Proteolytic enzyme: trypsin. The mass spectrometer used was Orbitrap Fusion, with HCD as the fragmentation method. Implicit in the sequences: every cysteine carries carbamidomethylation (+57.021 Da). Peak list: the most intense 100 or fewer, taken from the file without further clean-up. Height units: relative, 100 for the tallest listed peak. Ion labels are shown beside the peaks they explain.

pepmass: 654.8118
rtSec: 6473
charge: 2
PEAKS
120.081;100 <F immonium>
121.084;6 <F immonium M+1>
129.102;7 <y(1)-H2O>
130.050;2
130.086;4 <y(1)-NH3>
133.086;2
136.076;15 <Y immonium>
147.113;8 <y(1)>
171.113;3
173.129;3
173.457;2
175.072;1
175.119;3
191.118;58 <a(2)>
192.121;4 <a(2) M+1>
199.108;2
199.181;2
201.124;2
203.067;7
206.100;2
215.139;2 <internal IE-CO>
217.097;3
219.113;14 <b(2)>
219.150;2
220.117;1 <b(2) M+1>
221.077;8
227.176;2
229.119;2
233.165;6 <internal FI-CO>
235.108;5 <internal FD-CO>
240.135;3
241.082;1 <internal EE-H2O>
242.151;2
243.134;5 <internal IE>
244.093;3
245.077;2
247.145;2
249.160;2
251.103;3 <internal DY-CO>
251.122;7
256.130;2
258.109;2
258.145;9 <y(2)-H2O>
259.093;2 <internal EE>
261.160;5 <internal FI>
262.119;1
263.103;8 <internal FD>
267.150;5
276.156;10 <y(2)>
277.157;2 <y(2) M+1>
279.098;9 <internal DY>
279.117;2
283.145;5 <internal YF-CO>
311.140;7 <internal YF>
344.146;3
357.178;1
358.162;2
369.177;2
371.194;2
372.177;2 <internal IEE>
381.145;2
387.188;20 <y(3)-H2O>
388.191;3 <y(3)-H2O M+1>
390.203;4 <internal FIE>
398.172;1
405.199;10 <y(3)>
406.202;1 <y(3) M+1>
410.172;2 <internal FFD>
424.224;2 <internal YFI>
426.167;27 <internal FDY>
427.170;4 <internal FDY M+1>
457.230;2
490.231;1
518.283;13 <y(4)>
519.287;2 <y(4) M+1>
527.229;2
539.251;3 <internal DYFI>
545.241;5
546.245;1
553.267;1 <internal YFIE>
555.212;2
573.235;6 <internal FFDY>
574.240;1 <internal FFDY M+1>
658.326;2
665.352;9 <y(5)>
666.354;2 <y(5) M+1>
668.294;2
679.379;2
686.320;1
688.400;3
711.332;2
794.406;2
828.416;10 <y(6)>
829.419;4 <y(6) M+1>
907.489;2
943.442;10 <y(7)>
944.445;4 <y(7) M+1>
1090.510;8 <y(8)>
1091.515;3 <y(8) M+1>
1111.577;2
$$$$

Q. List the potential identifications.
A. AFFDYFIEEK
Estimated confidence: confident, 99%
Runners-up: none in contention

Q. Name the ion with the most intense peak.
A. Ion: F immonium. m/z: 120.081. Corresponds to the immonium ion of phenylalanine.

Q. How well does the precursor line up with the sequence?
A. Theoretical m/z = 654.8110, thus error = +1.3 ppm.

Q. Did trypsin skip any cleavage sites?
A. No.